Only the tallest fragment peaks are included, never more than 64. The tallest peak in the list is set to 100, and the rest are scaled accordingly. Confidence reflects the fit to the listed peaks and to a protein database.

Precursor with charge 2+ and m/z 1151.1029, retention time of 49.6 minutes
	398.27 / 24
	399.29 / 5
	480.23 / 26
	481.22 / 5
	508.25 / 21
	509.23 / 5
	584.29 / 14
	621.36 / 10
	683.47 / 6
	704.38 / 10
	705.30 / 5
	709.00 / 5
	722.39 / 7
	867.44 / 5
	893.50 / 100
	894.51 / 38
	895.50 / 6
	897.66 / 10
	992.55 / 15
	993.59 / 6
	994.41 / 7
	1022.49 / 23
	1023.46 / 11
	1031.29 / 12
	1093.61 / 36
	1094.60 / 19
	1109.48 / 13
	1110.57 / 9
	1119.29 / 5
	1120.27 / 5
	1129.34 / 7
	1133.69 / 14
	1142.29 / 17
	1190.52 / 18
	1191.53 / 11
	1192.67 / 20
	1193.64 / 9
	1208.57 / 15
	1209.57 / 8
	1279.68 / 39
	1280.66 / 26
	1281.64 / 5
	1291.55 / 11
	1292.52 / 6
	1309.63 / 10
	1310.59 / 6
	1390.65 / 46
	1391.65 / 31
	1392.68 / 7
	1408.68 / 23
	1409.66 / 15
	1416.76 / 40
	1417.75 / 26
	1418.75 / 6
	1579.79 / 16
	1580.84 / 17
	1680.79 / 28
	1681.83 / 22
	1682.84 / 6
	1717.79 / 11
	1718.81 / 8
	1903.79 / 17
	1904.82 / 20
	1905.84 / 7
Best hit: C(+39.99)PGPIITYHSVTVPLVGEPGPK [moderate]
Neutral mass: 2300.191 Da
Identified fragments: 893.50 is y9, 1390.65 is b13-H2O, 1416.76 is y14, 1279.68 is y13, 894.51 is y9 13C, 1093.61 is y11, 1391.65 is b13-H2O 13C, 1680.79 is y16, 1280.66 is y13 13C, 1417.75 is y14 13C, 480.23 is a5, 398.27 is y4, 1408.68 is b13, 1022.49 is b9, 1681.83 is y16 13C, 508.25 is b5, 1192.67 is y12, 1904.82 is b18 13C, 1094.60 is y11 13C, 1190.52 is b11-H2O, 1903.79 is b18, 1142.29 is p-H2O^2, 1580.84 is y15 13C, 1579.79 is y15, 992.55 is y10, 1208.57 is b11, 1409.66 is b13 13C, 584.29 is y6, 1109.48 is b10, 1031.29 is y20^2, 1291.55 is b12-H2O, 1717.79 is b16, 1023.46 is b9 13C, 1191.53 is b11-H2O 13C, 704.38 is b7-H2O, 897.66 is y17^2, 1309.63 is b12, 621.36 is b6, 1193.64 is y12 13C, 1110.57 is b10 13C, 1718.81 is b16 13C, 1209.57 is b11 13C, 994.41 is a9, 722.39 is b7, 1310.59 is b12 13C, 683.47 is y7, 1292.52 is b12-H2O 13C, 993.59 is y10 13C, 399.29 is y4 13C, 705.30 is b7-H2O 13C, 867.44 is b8-H2O, 709.00 is y14^2

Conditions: Conditions of this sample: run type: standard; material: synthetic tryptic peptide pool. Mass spectrometer Orbitrap Fusion ETD, fragmentation CID. MS2 resolution: low (0.5 m/z tolerance). Origin: chemical peptide synthesis.